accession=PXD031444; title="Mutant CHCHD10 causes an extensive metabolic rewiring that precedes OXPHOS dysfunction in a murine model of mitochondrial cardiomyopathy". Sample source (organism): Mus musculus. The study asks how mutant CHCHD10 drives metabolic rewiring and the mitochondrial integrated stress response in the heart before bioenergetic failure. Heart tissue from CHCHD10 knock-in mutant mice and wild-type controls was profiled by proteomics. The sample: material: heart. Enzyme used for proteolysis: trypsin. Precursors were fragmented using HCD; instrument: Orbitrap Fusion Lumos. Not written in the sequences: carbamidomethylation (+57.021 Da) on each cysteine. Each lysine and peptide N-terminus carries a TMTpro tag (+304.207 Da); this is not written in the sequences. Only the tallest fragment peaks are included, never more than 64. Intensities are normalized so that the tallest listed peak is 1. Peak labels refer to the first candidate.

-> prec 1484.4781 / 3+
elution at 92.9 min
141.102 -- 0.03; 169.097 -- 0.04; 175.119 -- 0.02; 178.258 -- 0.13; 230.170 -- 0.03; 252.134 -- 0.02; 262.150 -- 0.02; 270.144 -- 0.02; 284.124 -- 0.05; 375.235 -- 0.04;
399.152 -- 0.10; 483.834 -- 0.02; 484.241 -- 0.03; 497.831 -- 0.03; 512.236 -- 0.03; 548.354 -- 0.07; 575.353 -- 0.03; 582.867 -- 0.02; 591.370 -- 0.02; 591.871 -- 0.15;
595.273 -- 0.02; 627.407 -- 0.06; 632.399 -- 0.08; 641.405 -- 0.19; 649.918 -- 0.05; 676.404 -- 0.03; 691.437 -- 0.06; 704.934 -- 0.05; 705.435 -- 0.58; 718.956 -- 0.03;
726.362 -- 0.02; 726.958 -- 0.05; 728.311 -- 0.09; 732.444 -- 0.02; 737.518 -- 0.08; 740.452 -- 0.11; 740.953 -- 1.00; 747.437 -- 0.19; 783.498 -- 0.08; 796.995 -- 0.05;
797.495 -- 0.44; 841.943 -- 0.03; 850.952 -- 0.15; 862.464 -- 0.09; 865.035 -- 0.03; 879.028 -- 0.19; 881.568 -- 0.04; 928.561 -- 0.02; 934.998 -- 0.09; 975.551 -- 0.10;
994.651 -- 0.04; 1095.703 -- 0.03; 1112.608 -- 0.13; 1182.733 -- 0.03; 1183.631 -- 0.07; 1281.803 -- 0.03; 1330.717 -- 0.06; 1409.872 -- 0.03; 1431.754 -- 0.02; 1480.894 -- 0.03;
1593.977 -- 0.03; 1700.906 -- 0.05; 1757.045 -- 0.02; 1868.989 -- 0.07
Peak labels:
- y(1) +R, 175.119
- y(2) +S, 262.150
- y(3) +L, 375.235
- y(5) +TV, 575.353
- y(6) +T, 676.404
- y(7) +A, 747.437
- y(8) +D, 862.464
- y(9) +L, 975.551
- y(10) +H, 1112.608
- y(12) +FA, 1330.717
- y(13) +T, 1431.754
- y(16) +PAT, 1700.906
- y(16)++, 850.952
- y(18) +PA, 1868.989
- y(18)++, 934.998
- b(1) +K, 737.518
- b(3) +GS, 881.568
- b(4) +I, 994.651
- b(4)++, 497.831
- b(5) +T, 1095.703
- b(5)++, 548.354
- b(6) +S, 1182.733
- b(6)++, 591.871
- b(7) +V, 1281.803
- b(7)++, 641.405
- b(8) +Q, 1409.872
- b(8)++, 705.435
- b(9) +A, 1480.894
- b(9)++, 740.953
- b(10) +I, 1593.977
- b(10)++, 797.495
- b(11) +Y, 1757.045
- b(11)++, 879.028
- b(12)++ +V, 928.561
- y(16)-H2O++, 841.943
- b(6)-H2O++, 582.867
- b(7)-H2O++, 632.399
- b(9)-NH3++, 732.444
- int PA-CO, 141.102
- int PA, 169.097
- int PAT-H2O, 252.134
- int PAT, 270.144
- int PAD, 284.124
- int PADD, 399.152
- int PADDL, 512.236
Assignment: KGSITSVQAIYVPADDLTDPAPATTFAHLDATTVLSR (prob. 0.99)
Mods: only the fixed ones
Formula: C186[13C]14H322N46[15N]4O63
Theoretical neutral mass: 4450.3881 Da
Mass error: +5.5 ppm
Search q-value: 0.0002
Source protein: ATP synthase F(1) complex catalytic subunit beta, mitochondrial (Atp5f1b, P56480)
Position in protein: 351-387
Organism: Mus musculus
Neutral mass: 4450.412 Da
Residues whose order the peaks leave open: G2-S3, P13-D19, P20-A21, P22-T24, F26-A27, T33-V34